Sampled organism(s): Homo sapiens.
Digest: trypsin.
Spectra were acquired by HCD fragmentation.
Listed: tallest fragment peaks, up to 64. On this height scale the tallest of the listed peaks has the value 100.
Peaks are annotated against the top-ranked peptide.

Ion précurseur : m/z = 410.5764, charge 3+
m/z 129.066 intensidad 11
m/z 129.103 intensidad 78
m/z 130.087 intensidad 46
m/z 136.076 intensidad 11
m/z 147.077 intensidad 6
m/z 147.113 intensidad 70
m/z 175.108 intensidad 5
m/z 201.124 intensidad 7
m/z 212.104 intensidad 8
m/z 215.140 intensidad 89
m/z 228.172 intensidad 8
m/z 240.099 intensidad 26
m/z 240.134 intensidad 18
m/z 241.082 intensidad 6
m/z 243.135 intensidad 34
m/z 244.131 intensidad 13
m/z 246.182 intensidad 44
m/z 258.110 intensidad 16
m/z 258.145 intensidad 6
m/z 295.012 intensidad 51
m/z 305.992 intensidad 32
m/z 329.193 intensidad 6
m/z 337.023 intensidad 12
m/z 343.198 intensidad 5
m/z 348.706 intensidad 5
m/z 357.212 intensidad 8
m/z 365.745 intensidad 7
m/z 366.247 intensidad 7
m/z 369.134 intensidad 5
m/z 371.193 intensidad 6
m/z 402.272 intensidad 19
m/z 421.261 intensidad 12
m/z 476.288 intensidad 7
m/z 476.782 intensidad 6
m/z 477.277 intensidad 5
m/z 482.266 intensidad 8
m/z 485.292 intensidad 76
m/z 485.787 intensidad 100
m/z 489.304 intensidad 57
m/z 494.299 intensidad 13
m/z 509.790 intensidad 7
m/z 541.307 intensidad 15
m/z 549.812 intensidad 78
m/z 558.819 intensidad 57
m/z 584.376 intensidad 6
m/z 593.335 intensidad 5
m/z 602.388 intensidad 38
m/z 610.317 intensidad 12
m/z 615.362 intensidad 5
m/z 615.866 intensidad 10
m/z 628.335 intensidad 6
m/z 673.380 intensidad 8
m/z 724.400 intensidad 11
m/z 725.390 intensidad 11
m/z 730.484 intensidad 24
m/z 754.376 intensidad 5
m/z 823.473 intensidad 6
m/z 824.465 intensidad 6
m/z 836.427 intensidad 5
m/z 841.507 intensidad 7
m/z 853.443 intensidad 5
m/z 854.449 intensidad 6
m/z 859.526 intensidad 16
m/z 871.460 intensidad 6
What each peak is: y1-H2O 129.103 | y1-NH3 130.087 | y1 147.113 | internal LS 201.124 | a2 215.140 | y2-H2O 228.172 | internal EQ-H2O 240.099 | internal EK-H2O 240.134 | b2 243.135 | internal SGV 244.131 | y2 246.182 | internal EQ 258.110 | internal EK 258.145 | a3 343.198 | internal LSGV 357.212 | y7 2+ 365.745 | b3 371.193 | y4 402.272 | y8-H2O 2+ 421.261 | y9-H2O 2+ 485.292 | y9-NH3 2+ 485.787 | y5 489.304 | y9 2+ 494.299 | y10-H2O 2+ 549.812 | y10 2+ 558.819 | y6-H2O 584.376 | y6 602.388 | b5-H2O 610.317 | parent 2+ 615.362 | b5 628.335 | y7 730.484 | y8 859.526
Peptide: LEQEKLSGVVK
Posterior probability: 99%
Alternative assignments: none in contention
Formula: C54H96N14O18 | Precursor mass error: +3.8 ppm | Share of listed intensity explained: 77% | Backbone bonds with an ion: 9 of 10 | From protein: S-adenosylmethionine sensor upstream of mTORC1 (SAMTOR, Q1RMZ1) | Protein positions: 31-41 | Species: Homo sapiens | Precursor neutral mass: 1228.707 Da | Residues the ladder does not order: G8-V9